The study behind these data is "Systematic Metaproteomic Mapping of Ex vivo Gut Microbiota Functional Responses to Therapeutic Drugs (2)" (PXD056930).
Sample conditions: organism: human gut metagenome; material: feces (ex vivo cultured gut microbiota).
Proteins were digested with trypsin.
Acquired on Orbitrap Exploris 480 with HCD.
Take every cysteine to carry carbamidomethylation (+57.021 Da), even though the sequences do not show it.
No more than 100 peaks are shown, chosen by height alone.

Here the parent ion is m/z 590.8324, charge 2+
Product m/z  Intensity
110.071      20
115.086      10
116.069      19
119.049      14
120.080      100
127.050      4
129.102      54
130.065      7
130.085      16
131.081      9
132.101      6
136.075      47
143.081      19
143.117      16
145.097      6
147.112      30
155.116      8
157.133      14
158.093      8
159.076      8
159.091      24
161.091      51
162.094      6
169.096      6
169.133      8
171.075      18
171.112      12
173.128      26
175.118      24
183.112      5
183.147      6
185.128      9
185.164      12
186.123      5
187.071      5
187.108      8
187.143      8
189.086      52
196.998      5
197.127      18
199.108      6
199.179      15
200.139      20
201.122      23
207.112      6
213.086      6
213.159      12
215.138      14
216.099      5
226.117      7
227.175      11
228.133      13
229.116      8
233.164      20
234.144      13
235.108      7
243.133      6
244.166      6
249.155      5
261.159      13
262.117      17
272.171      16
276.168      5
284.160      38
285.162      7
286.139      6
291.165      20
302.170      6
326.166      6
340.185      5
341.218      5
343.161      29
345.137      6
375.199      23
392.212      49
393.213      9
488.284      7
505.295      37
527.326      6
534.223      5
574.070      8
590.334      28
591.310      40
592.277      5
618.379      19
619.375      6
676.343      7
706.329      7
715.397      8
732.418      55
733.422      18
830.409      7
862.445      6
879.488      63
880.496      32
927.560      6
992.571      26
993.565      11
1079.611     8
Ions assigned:
ion	m/z
imm(F)	120.080
y(1)-H2O	129.102
y(1)-NH3	130.085
internal-TG-CO	131.081
y(1)	147.112
internal-TG	159.076
a(2)	161.091
a(2) M+1	162.094
b(2)-H2O	171.075
internal-SL-CO	173.128
internal-SL-H2O	183.112
internal-LT-CO	187.143
b(2)	189.086
internal-LT-H2O	197.127
internal-IL-CO	199.179
internal-NI-CO	200.139
internal-SL	201.122
internal-LT	215.138
internal-IL	227.175
internal-NI	228.133
internal-LF-CO	233.164
y(2)	234.144
internal-LF	261.159
internal-FN	262.117
b(3)-H2O	284.160
b(3)-H2O M+1	285.162
y(3)	291.165
b(3)	302.170
internal-NIL	341.218
internal-LFN	375.199
y(4)	392.212
y(4) M+1	393.213
internal-LFNI	488.284
y(5)	505.295
y(6)	618.379
y(7)-NH3	715.397
y(7)	732.418
y(7) M+1	733.422
y(8)	879.488
y(8) M+1	880.496
y(9)	992.571
y(10)	1079.611
Plausible peptides:
1. TSLFNILTGSK (confidence 99%)
Modified residues: none; Chemical formula: C53H89N13O17; Calculated monoisotopic mass: 1179.6499 Da; Intensity explained: 62%; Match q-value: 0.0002; Order not fixed by the main ion series: none